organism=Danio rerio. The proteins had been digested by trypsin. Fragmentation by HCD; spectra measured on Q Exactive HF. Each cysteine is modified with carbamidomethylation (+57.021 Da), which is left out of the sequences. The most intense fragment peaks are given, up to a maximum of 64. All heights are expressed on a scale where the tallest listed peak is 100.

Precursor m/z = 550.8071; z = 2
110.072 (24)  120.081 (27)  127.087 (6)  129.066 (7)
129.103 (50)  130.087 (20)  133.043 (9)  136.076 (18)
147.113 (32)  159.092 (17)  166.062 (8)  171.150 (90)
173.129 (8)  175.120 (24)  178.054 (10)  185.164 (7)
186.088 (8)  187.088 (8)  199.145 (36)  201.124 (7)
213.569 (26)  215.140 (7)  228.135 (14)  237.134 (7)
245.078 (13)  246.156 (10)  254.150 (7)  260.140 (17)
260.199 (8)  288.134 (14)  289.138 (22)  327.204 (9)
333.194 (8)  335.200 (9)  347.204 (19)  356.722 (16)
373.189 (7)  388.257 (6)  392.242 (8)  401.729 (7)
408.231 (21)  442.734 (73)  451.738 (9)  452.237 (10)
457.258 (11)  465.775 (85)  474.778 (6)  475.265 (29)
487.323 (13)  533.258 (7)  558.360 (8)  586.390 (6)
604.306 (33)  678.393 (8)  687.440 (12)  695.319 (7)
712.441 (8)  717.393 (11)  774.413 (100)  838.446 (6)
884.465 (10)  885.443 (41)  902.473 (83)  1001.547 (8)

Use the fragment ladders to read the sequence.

A neutral mass of 1099.600 Da follows from the precursor at m/z 550.8071 with charge 2+.

y series read C-terminus first; origin at water plus a proton (19.018):
y1 175.120: +156.102 = R
y2 246.156: +71.036 = A
y3 347.204: +101.048 = T
y4 475.265: +128.061 = Q
y5 604.306: +129.041 = E
y6 717.393: +113.087 = L/I
y7 774.413: +57.020 = G
y8 902.473: +128.060 = Q
y9 1001.547: +99.074 = V
From the final y ion to the whole peptide (MH+): 99.06 = V

b series, N-terminal residue first, counted from a proton (1.007):
b2 199.145: +198.138 = tentatively V + V
b3 327.204: +128.059 = Q

VVQGLEQTAR matches; calculated mass 1099.599 Da. These steps cannot tell L from I.

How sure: confident
Annotated peaks: 171.150 [a(2)], 175.120 [y(1)], 186.088 [int QG], 199.145 [b(2)], 228.135 [int VQ], 246.156 [y(2)], 327.204 [b(3)], 347.204 [y(3)], 442.734 [y(8)-H2O²⁺], 451.738 [y(8)²⁺], 452.237 [y(8)²⁺ iso1], 457.258 [y(4)-H2O], 475.265 [y(4)], 604.306 [y(5)], 717.393 [y(6)], 774.413 [y(7)], 884.465 [y(8)-H2O], 885.443 [y(8)-NH3], 902.473 [y(8)], 1001.547 [y(9)]